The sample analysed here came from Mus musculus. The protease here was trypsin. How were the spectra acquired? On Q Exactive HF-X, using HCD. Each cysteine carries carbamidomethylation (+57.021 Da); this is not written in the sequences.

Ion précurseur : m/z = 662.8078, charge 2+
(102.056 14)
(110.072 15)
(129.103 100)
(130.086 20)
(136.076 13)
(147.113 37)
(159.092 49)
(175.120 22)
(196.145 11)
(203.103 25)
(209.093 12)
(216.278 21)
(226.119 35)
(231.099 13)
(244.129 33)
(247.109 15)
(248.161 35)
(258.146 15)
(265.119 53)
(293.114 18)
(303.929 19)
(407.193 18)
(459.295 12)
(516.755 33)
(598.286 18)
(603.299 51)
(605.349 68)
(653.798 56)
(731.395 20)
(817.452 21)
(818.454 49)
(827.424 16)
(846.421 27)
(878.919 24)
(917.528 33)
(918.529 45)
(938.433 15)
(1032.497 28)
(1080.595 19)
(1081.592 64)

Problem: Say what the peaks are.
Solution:
m/z 147.113: y1 +K
m/z 248.161: y2 +T
m/z 603.299: y5 +PEE
m/z 731.395: y6 +K
m/z 846.421: y7 +D
m/z 1032.497: y8 +W
m/z 516.755: y8^2
m/z 598.286: y9^2 +Y
m/z 293.114: b2 +EY
m/z 129.103: y1-H2O
m/z 130.086: y1-NH3
m/z 102.056: a1
m/z 265.119: a2
m/z 653.798: p-H2O^2
m/z 136.076: imm Y
m/z 159.092: imm W

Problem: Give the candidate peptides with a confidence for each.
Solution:
1. EYWDKPEETK (99%)